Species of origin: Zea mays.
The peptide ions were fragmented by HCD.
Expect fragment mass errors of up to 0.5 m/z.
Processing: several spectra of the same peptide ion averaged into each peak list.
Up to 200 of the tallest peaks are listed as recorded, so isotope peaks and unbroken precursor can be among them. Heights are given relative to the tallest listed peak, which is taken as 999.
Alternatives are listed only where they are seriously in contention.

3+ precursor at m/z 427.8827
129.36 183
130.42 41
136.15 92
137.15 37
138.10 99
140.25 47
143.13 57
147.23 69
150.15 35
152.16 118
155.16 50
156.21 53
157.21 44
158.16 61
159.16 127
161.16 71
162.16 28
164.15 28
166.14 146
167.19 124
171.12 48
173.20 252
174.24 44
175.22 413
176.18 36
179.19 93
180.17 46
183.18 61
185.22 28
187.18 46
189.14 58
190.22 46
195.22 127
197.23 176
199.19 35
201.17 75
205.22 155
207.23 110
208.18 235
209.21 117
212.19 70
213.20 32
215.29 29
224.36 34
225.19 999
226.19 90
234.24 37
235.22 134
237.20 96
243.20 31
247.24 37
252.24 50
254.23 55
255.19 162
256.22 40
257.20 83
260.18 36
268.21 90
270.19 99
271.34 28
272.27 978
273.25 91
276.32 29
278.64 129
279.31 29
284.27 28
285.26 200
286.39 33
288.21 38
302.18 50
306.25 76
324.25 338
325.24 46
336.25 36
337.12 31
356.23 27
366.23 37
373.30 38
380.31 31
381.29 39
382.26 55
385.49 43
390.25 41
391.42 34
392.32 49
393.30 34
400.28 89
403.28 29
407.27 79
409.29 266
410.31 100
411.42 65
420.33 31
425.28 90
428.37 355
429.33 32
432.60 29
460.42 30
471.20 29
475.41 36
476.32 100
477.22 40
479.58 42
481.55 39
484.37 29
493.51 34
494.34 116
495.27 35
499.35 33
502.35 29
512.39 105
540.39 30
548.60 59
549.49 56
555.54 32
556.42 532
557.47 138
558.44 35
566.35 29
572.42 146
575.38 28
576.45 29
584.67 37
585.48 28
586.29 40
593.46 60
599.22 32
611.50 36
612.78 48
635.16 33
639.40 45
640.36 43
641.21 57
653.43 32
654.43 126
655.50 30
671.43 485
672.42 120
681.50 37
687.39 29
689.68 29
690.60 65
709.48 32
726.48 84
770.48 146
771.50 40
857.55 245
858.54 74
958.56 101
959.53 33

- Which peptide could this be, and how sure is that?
  SHVTSVDFHPR
Match confidence: 99%
Competing matches: none found

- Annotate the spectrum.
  [(175.22, "y1"), (272.27, "y2"), (409.29, "y3"), (205.22, "y3²⁺"), (556.42, "y4"), (671.43, "y5"), (770.48, "y6"), (857.55, "y7"), (958.56, "y8"), (225.19, "b2"), (324.25, "b3"), (425.28, "b4"), (512.39, "b5"), (611.50, "b6"), (726.48, "b7"), (255.19, "y2-NH3"), (654.43, "y5-NH3"), (207.23, "b2-H2O"), (494.34, "b5-H2O"), (197.23, "a2"), (410.31, "y3 13C"), (495.27, "b5-H2O 13C"), (557.47, "y4 13C"), (655.50, "y5-NH3 13C"), (672.42, "y5 13C"), (771.50, "y6 13C"), (858.54, "y7 13C"), (959.53, "y8 13C")]